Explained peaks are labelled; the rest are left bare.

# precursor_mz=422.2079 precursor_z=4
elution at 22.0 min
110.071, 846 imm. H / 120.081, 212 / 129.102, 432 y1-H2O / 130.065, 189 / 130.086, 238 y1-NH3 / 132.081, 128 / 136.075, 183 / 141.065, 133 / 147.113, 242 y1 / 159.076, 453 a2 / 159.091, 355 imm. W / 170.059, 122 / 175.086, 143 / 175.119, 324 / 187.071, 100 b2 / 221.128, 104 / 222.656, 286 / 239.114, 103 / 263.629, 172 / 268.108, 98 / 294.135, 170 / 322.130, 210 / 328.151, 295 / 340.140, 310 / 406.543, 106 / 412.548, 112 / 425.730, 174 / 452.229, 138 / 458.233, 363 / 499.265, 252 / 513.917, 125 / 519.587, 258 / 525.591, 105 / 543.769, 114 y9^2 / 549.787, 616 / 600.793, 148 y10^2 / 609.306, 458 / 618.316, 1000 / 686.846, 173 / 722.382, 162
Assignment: DAWLNHKNEC[Carbamidomethyl]SAIK
Assignment confidence: probable
Molecular formula: C72H112N22O23S
Theoretical neutral mass: 1684.7991 Da
Precursor error: +2.0 ppm
Bonds covered: 4 of 13
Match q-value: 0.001
Protein: Histone-lysine N-methyltransferase SMYD1 (SMYD1, Q8NB12)
Protein positions: 81-94
Species: Homo sapiens
Measured neutral mass: 1684.802 Da
Stretches of unproven order: D1-A2, W3-L4, H6-I13

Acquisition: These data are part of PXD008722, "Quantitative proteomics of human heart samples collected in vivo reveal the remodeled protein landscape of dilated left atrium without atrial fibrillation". The sample was prepared from Homo sapiens. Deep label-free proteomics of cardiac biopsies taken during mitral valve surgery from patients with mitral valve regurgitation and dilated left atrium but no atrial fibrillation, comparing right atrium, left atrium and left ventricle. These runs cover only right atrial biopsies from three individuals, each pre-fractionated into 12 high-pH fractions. Peptides were generated by digestion with trypsin. Fragmentation: HCD; instrument: Q Exactive.